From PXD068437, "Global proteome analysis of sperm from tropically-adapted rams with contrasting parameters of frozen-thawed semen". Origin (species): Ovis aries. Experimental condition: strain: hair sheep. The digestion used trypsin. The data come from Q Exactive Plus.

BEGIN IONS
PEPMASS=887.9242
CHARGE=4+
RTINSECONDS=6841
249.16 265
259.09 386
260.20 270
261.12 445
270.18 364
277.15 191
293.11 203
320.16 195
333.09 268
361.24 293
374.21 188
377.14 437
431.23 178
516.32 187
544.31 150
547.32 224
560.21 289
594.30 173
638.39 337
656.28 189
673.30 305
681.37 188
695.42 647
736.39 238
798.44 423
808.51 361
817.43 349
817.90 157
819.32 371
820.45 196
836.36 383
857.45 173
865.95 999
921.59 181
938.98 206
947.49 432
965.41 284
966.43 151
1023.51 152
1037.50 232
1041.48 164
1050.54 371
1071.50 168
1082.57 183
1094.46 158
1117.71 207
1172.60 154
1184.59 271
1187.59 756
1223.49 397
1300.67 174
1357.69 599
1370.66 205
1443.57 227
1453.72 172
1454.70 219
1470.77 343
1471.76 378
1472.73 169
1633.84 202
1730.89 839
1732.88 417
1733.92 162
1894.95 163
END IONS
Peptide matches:
- NLC[Carbamidomethyl]GDLYEEEYGVIYPYLGLHTEC[Carbamidomethyl]LWTIK | 99%
Modified residues: carbamidomethylation on C3 and carbamidomethylation on C24
Calculated monoisotopic mass: 3547.6680 Da
Cleavages seen: 19 of 28
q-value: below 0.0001
Protein match: CUB domain-containing protein (JEQ12_011725, A0A836CSK9)
Position in protein: 148-176
Organism: Ovis aries
Precursor neutral mass: 3547.668 Da
Peaks accounted for:
y2 +IK 260.20
y3 +T 361.24
y4 +W 547.32
y6 +C[Carbamidomethyl]L 820.45
y8 +TE 1050.54
y9 +H 1187.59
y9++ 594.30
y10 +L 1300.67
y11 +G 1357.69
y12 +L 1470.77
y13 +Y 1633.84
y13++ 817.43
y14 +P 1730.89
y14++ 865.95
y15++ +Y 947.49
b5 560.21
b6 +L 673.30
b7 +Y 836.36
b8 +E 965.41
b9 +E 1094.46
b10 +E 1223.49
b12 +YG 1443.57
y14-NH3++ 857.45
y15-NH3++ 938.98
b6-NH3 656.28
internal LY-CO 249.16
internal EE 259.09
internal YP 261.12
internal GVI 270.18
internal LY 277.15
internal YE 293.11
internal YGV 320.16
internal C[Carbamidomethyl]GD 333.09
internal IYP 374.21
internal PYLG 431.23
internal PYLGLH 681.37
y12 M+1 1471.76